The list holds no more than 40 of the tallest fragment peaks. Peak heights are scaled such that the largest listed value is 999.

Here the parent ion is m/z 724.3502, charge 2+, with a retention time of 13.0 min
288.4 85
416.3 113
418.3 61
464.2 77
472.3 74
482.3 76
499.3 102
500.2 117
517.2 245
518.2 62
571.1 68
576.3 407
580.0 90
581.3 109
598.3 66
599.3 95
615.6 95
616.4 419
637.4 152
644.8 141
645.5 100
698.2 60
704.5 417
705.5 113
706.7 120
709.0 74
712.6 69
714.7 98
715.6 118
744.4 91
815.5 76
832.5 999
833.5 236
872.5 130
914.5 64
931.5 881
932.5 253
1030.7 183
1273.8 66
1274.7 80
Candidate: SSDQVVQQC[Carbamidomethyl]QLR, 0.99
Modifications: carbamidomethylation on C9; Elemental formula: C57H98N20O22S; Theoretical neutral mass: 1446.6885 Da; Intensity explained: 81%; Cleavages seen: 9 of 11; Protein match: Uncharacterized protein (Tb04.2H8.1250, Q583V6); Taxon: Trypanosoma brucei; Measured neutral mass: 1446.686 Da; Order not shown by the fragments: L11-R12
Peak labels: 288.4 = y2, 416.3 = y3, 576.3 = y4, 704.5 = y5, 832.5 = y6, 931.5 = y7, 1030.7 = y8, 580.0 = y9(2+), 637.4 = y10(2+), 418.3 = b4, 517.2 = b5, 616.4 = b6, 744.4 = b7, 872.5 = b8, 815.5 = y6-NH3, 914.5 = y7-NH3, 499.3 = b5-H2O, 500.2 = b5-NH3, 598.3 = b6-H2O, 599.3 = b6-NH3, 715.6 = parent-H2O(2+), 518.2 = b5 isotope, 705.5 = y5 isotope, 833.5 = y6 isotope, 932.5 = y7 isotope

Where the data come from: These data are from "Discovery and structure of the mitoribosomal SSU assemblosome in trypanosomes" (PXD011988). The sample analysed here came from Trypanosoma brucei brucei TREU927. Affinity-purified small subunit assembly intermediate of the Trypanosoma brucei mitochondrial ribosome was analysed by LC-MS/MS to inventory mitoribosomal proteins and maturation factors. The inventory supported a cryo-EM structure. No comparison groups are designed. Sample details: strain: TREU927; material: affinity-purified mitoribosomal small subunit assembly intermediate. The sample was digested using trypsin. Tandem mass spectra were obtained on LTQ Orbitrap Elite. Fragments were measured at unit resolution, so match them within 0.5 m/z.